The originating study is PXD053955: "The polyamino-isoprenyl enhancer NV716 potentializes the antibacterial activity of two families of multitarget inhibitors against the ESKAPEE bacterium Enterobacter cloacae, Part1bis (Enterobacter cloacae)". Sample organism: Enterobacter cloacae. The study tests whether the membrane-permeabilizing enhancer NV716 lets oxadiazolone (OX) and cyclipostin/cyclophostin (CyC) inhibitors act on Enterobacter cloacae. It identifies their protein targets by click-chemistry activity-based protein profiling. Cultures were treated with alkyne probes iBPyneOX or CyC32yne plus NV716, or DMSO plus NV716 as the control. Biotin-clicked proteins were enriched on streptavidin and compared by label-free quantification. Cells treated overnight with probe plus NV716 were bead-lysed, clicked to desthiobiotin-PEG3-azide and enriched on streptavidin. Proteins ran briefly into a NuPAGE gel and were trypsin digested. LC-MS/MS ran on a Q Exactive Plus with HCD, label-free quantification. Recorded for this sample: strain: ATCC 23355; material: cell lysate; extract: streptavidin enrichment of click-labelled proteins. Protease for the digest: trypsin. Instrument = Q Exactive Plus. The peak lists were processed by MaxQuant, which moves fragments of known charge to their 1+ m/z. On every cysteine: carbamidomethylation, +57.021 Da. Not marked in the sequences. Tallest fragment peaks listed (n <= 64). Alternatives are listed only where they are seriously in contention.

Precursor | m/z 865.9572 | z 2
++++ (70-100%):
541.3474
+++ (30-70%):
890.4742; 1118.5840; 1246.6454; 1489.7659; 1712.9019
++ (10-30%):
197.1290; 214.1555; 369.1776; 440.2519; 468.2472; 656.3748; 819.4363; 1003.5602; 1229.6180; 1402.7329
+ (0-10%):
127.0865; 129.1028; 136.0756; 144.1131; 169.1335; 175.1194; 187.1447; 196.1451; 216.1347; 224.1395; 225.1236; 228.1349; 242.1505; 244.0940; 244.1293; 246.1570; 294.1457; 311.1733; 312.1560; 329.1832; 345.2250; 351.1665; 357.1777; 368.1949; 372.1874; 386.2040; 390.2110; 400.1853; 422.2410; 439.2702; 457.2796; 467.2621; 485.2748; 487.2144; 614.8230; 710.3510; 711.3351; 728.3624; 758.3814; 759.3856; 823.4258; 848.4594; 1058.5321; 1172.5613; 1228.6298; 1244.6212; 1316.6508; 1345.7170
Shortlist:
#1 QLSGVQDIAYDPVVAR: 99%
PTMs: none
Monoisotopic mass: 1729.8999 Da
Mass error: -0.0 ppm
Intensity explained: 81%
Precursor neutral mass: 1729.900 Da
Residues whose order the peaks leave open: Q1-L2, P12-V13
Marked peaks: 175.1194 = y1 | 246.1570 = y2 | 345.2250 = y3 | 541.3474 = y5 | 656.3748 = y6 | 819.4363 = y7 | 890.4742 = y8 | 1003.5602 = y9 | 1118.5840 = y10 | 1246.6454 = y11 | 1345.7170 = y12 | 1402.7329 = y13 | 1489.7659 = y14 | 242.1505 = b2 | 329.1832 = b3 | 386.2040 = b4 | 485.2748 = b5 | 728.3624 = b7 | 1228.6298 = y11-H2O | 1229.6180 = y11-NH3 | 614.8230 = y11-H2O^2 | 224.1395 = b2-H2O | 225.1236 = b2-NH3 | 311.1733 = b3-H2O | 312.1560 = b3-NH3 | 368.1949 = b4-H2O | 369.1776 = b4-NH3 | 467.2621 = b5-H2O | 468.2472 = b5-NH3 | 710.3510 = b7-H2O | 711.3351 = b7-NH3 | 823.4258 = b8-H2O | 1172.5613 = b11-H2O | 214.1555 = a2 | 457.2796 = a5 | 169.1335 = int PV-CO | 197.1290 = int PV | 228.1349 = int VQ | 244.0940 = int QD | 244.1293 = int SGV | 357.1777 = int QDI | 372.1874 = int SGVQ | 400.1853 = int GVQD | 136.0756 = imm(Y)